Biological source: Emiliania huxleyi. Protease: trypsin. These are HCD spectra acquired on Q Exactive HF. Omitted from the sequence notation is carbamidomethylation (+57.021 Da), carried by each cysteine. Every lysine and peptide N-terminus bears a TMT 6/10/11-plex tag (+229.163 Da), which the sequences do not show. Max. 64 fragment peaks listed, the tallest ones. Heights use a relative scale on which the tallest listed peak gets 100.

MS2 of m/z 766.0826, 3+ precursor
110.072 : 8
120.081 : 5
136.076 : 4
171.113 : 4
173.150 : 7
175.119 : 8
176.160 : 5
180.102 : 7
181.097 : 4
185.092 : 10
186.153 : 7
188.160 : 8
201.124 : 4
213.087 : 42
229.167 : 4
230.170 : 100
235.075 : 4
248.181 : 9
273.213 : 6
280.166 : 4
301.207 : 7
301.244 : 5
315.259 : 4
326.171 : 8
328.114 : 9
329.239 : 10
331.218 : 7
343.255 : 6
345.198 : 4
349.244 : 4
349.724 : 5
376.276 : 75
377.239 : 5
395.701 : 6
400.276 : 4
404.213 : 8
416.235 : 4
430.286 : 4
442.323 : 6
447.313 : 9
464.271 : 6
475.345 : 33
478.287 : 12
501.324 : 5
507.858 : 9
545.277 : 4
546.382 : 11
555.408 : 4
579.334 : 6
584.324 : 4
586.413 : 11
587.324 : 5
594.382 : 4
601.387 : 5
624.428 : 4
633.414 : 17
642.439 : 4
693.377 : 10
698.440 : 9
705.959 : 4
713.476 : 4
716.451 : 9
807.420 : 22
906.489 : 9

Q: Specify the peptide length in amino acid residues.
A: 17 residues.

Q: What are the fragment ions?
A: y1+ (376.276) | y2+ (475.345) | y3+ (546.382) | y4+ (633.414) | b1+ (331.218) | b2+ (478.287) | b3+ (579.334) | b4+ (693.377) | b5+ (807.420) | b6+ (906.489) | y5-CH4SO+ (716.451) | int. PDI (326.171) | int. DPD (328.114) | F immonium (120.081) | tag ion (230.170)

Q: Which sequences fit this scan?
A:
1. TFTNNVVADPDIM[+15.9949]SAVK (confidence 0.99)

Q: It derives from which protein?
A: Glycerol-3-phosphate dehydrogenase [NAD(+)] (EHUX00137_LOCUS27917, A0A6V2T3N7), residues 88 to 104 (shared; other genes: 2).

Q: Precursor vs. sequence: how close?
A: Calculation gives m/z 766.0802, hence an error of +3.2 ppm.

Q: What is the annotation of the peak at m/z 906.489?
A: m/z 906.489 represents b6+, namely the first 6 residues (TFTNNV), charge 1+.